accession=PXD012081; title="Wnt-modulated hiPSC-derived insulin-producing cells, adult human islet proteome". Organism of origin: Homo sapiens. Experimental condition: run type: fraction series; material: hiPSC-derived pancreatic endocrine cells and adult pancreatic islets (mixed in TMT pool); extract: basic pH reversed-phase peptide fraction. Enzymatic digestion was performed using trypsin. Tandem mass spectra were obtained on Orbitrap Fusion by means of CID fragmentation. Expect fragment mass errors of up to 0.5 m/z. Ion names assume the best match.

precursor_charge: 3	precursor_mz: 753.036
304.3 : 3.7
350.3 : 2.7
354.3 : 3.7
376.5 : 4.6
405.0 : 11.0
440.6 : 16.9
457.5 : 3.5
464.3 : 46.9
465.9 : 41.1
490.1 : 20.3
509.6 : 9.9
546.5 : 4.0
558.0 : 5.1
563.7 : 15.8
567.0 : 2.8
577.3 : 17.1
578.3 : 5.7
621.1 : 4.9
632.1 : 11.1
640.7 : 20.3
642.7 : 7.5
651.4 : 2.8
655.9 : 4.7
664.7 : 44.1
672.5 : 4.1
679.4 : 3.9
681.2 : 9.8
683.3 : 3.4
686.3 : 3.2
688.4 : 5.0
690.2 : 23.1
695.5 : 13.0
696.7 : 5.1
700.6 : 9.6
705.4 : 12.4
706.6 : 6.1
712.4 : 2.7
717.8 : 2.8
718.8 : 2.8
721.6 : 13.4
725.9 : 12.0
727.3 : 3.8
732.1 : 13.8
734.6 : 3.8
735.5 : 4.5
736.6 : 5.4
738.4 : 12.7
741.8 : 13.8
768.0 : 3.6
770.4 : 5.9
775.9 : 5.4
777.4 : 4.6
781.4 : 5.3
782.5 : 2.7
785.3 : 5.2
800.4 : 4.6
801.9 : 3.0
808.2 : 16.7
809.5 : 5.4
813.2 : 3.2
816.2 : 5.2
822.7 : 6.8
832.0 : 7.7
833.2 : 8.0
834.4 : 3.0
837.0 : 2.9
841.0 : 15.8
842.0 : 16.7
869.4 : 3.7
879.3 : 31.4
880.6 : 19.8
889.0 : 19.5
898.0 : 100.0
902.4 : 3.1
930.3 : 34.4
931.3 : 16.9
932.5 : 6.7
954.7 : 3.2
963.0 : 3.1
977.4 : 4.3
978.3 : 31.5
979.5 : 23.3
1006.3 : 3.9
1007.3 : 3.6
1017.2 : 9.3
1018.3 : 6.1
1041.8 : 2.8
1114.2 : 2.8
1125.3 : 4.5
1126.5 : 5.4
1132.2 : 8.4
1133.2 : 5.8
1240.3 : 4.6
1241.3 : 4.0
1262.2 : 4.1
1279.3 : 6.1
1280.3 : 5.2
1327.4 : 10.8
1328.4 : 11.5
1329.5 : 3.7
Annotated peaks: 464.3 = y3 +C[Carbamidomethyl]ER | 577.3 = y4 +I | 705.4 = y5 +Q | 833.2 = y6 +Q | 930.3 = y7 +P | 465.9 = y7++ | 1017.2 = y8 +S | 509.6 = y8++ | 1132.2 = y9 +D | 1279.3 = y10 +M[Oxidation] | 640.7 = y10++ | 690.2 = y11++ +V | 695.5 = b4 | 808.2 = b5 +L | 879.3 = b6 +A | 978.3 = b7 +V | 563.7 = b8++ +M[Oxidation] | 1327.4 = b10 +DS | 664.7 = b10++ | 841.0 = b13++ +PQQ | 578.3 = y4 13C | 834.4 = y6 13C | 931.3 = y7 13C | 1018.3 = y8 13C | 1133.2 = y9 13C | 1280.3 = y10 13C
Interpretation: [TMT6plex]-FFGNLAVM[Oxidation]DSPQQIC[Carbamidomethyl]ER, firm, 99%
Modifications: a TMT 6/10/11-plex tag on the N-terminus, oxidation on M8 and carbamidomethylation on C15
Formula: C95[13C]4H154N25[15N]O30S2
Matched intensity: 44%
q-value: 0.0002
Residues whose order the peaks leave open: F1-N4, C15-R17